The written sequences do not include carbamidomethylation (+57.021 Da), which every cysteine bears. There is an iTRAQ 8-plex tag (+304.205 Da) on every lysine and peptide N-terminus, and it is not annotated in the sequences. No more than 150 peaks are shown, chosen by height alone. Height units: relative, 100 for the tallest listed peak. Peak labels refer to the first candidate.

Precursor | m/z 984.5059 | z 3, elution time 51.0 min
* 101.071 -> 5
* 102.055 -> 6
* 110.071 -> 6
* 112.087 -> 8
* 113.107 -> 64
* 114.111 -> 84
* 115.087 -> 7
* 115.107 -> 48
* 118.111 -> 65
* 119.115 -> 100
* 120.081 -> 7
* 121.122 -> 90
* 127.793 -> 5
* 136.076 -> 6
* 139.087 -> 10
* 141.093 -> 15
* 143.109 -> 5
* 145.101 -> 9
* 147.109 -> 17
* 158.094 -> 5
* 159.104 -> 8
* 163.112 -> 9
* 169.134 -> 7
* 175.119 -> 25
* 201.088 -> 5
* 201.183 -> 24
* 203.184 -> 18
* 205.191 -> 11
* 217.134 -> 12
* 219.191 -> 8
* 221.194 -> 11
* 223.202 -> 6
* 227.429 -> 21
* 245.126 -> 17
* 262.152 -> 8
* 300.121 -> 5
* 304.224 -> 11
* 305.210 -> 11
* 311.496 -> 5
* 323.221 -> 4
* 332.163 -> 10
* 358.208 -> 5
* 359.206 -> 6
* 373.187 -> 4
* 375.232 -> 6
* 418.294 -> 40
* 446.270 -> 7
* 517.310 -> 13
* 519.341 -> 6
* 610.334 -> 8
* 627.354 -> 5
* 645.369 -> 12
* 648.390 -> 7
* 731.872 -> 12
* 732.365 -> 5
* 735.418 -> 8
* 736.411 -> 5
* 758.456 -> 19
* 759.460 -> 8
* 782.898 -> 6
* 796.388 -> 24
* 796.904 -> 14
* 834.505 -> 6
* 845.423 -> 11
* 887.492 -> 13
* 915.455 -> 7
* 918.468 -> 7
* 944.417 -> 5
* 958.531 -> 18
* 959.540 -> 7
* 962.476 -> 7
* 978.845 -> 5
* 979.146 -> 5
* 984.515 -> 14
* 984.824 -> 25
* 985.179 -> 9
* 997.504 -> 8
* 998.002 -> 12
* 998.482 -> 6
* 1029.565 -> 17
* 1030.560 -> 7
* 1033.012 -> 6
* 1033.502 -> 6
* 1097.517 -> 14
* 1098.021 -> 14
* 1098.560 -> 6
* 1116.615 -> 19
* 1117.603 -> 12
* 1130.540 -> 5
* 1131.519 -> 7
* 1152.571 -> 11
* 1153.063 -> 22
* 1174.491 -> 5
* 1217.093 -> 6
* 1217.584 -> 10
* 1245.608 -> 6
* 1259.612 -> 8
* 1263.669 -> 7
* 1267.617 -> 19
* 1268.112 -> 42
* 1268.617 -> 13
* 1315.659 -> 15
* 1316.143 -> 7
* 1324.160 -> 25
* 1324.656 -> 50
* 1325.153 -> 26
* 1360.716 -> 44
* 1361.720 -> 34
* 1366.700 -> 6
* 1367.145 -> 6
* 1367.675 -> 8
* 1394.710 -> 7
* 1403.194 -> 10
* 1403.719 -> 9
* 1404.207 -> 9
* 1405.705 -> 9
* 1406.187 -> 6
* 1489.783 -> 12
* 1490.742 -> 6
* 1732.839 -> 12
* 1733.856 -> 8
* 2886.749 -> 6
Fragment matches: 175.119 -> y1+; 262.152 -> y2+; 375.232 -> y3+; 446.270 -> y4+; 517.310 -> y5+; 645.369 -> y6+; 758.456 -> y7+; 887.492 -> y8+; 958.531 -> y9+; 1029.565 -> y10+; 1116.615 -> y11+; 1263.669 -> y12+; 1360.716 -> y13+; 1489.783 -> y14+; 1732.839 -> y16+; 1152.571 -> y21++; 1217.093 -> y22++; 1267.617 -> y23++; 418.294 -> b1+; 519.341 -> b2+; 648.390 -> b3+; 735.418 -> b4+; 610.334 -> b8++; 731.872 -> b10++; 796.388 -> b11++; 918.468 -> b13++; 997.504 -> b15++; 1033.012 -> b16++; 1097.517 -> b17++; 158.094 -> y1-NH3+; 245.126 -> y2-NH3+; 358.208 -> y3-NH3+; 627.354 -> y6-H2O+; 915.455 -> y17-H2O++; 978.845 -> p-NH3+++; 201.088 -> internal-AE; 332.163 -> internal-PFS; 101.071 -> Q immonium; 102.055 -> E immonium; 112.087 -> R-NH3 immonium; 113.107 -> tag reporter; 114.111 -> tag reporter; 115.107 -> tag reporter; 118.111 -> tag reporter; 119.115 -> tag reporter; 121.122 -> tag reporter; 759.460 -> y7+ 13C; 959.540 -> y9+ 13C; 998.002 -> b15++ 13C; 1030.560 -> y10+ 13C; 1098.021 -> b17++ 13C; 1153.063 -> y21++ 13C; 1217.584 -> y22++ 13C; 1268.112 -> y23++ 13C; 1268.617 -> y23++ 13C2; 1361.720 -> y13+ 13C; 1733.856 -> y16+ 13C
Interpretation: LTESVNRDNEEPFSAAEIQAALSR
Posterior probability: 99%
Formula: C118[13C]7H203N36[15N]O45
Precursor mass error: +0.7 ppm
Bonds covered: 19 of 23
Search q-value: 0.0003
Precursor neutral mass: 2950.496 Da
Order taken from the database: V5-D8, N9-E10

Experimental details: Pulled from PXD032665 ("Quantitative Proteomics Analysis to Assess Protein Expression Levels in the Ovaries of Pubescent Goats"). Sampled organism(s): Capra hircus. The sample: strain: Anhui white goat; material: ovary; itraq mix: prepubertal and pubertal ovaries. The sample was digested using trypsin. The experiment used Q Exactive HF as its mass spectrometer.